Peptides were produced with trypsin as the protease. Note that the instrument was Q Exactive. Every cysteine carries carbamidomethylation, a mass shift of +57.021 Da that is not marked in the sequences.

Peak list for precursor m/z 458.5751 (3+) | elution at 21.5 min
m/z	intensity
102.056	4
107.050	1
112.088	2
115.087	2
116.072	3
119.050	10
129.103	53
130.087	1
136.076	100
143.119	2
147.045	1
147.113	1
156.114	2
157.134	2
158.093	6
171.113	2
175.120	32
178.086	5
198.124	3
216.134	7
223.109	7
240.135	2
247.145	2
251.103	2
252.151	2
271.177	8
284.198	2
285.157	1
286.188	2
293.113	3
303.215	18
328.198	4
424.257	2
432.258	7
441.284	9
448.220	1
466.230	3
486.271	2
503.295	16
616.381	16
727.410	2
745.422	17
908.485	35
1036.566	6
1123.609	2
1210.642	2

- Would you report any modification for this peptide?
  Modifications to report: none.

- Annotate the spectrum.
  Imm-E	102.056
Imm-R-NH3	112.088
Imm-Y	136.076
y1-NH3	158.093
y1	175.120
internal SK-H2O	198.124
internal SK	216.134
a2	223.109
b2	251.103
y4++	252.151
y2-NH3	286.188
internal YE	293.113
y2	303.215
y3	432.258
b4-H2O	448.220
b4	466.230
y4-NH3	486.271
y4	503.295
y5	616.381
y6-H2O	727.410
y6	745.422
y7	908.485
y9	1123.609
y10	1210.642

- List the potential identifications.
  YSSKYELAEKR (0.99)

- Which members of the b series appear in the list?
  b2 and b4.

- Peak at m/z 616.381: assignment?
  m/z 616.381 is labelled y5, which refers to the last 5 residues (LAEKR), charge 1+.

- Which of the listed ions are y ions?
  y1, y2, y3, y4, y5, y6, y7, y9 and y10.